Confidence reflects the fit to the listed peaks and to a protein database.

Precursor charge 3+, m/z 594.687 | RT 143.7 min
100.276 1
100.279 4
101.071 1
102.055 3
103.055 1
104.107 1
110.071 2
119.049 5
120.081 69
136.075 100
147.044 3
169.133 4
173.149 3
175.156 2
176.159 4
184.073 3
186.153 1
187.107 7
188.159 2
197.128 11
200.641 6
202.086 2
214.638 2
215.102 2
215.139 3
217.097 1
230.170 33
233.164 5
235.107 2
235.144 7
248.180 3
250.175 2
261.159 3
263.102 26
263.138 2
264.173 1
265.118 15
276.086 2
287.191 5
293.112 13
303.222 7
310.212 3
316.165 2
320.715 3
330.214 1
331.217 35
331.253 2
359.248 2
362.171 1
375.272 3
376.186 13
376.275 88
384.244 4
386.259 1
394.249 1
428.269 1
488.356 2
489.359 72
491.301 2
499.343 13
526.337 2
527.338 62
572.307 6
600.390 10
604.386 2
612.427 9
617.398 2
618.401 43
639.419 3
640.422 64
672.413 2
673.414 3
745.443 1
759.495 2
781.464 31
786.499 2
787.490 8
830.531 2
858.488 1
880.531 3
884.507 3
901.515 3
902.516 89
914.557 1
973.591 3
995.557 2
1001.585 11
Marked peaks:
imm(E) 102.055
imm(F) 120.081
imm(Y) 136.075
int PV-CO 169.133
int DV-CO 187.107
int PV 197.128
int DV 215.102
tag ion 230.170
int LF-CO 233.164
int FD-CO 235.107
int VY-CO 235.144
int LF 261.159
int FD 263.102
int VY 263.138
int YE-CO 265.118
int YE 293.112
a_1 303.222
int PVL 310.212
b_1 331.217
y_1-NH3 359.248
int FDV 362.171
int LFD 376.186
y_1 376.275
b_2 428.269
y_2 489.359
a_3 499.343
b_3 527.338
int PVLFD 572.307
y_3-H2O 600.390
a_4 612.427
y_3 618.401
b_4 640.422
a_5 759.495
y_4 781.464
b_5 787.490
y_5 880.531
b_6-H2O 884.507
b_6 902.516
a_7 973.591
y_6 995.557
b_7 1001.585
Likeliest peptide: [TMT6plex]-TPVLFDVYEIK[TMT6plex], 99%
Modified residues: a TMT 6/10/11-plex tag on the N-terminus and a TMT 6/10/11-plex tag on K11; Matched intensity: 89%; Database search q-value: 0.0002; From protein: Annexin A11 (Anxa11, P97384); Protein positions: 270-280; Protein's organism: Mus musculus

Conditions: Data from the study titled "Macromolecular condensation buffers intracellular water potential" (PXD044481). The sample was taken from Mus musculus. Experimental condition: material: primary lung fibroblasts; tmt channels: control, hypoosmotic, hyperosmotic, low temperature, high temperature (duplicates) mixed in one run. Digestion enzyme: trypsin. These are HCD spectra acquired on Q Exactive.